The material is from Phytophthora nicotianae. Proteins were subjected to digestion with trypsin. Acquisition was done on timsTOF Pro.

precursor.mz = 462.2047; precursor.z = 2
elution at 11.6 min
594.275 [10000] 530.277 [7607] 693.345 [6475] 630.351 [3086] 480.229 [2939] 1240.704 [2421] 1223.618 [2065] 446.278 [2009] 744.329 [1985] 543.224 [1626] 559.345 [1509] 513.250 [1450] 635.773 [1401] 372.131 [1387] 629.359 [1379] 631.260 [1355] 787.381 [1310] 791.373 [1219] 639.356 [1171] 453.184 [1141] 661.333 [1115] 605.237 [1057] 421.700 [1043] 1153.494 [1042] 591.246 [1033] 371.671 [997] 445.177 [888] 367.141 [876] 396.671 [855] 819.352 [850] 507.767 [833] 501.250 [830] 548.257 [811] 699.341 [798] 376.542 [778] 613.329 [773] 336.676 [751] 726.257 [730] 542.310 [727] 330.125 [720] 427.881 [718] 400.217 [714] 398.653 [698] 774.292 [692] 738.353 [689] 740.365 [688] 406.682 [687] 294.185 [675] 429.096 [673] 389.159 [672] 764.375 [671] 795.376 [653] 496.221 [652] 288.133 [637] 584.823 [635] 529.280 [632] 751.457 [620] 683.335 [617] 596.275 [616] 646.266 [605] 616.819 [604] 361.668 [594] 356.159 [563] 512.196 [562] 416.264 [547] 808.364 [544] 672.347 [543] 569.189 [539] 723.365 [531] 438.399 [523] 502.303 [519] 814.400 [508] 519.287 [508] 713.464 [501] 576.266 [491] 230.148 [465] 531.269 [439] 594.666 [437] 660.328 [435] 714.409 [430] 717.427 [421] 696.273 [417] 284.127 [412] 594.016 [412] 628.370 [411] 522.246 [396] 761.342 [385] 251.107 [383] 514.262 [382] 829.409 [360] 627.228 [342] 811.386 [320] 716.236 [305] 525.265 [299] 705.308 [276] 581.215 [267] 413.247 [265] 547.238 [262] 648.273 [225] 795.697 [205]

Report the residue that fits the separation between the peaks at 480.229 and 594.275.
The distance between the peaks is 114.046, which fits the residue mass of asparagine (N), 114.043.

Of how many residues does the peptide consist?
It has 7 residues.

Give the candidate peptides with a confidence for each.
DDVNWM(+15.99)K
How sure: 90%

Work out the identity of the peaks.
480.229 y3 | 594.275 y4 | 693.345 y5 | 808.364 y6 | 330.125 b3 | 530.277 y4-CH4SO | 576.266 y4-H2O | 547.238 internal-VNWM(+15.99)

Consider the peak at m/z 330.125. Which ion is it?
The ion observed at m/z 330.125 is b3. It represents the first 3 residues (DDV), charge 1+.

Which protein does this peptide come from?
Succinate dehydrogenase [ubiquinone] flavoprotein subunit, mitochondrial (L917_00156, W2M498), residues 600 to 606; the same sequence is also encoded elsewhere (other genes: 1).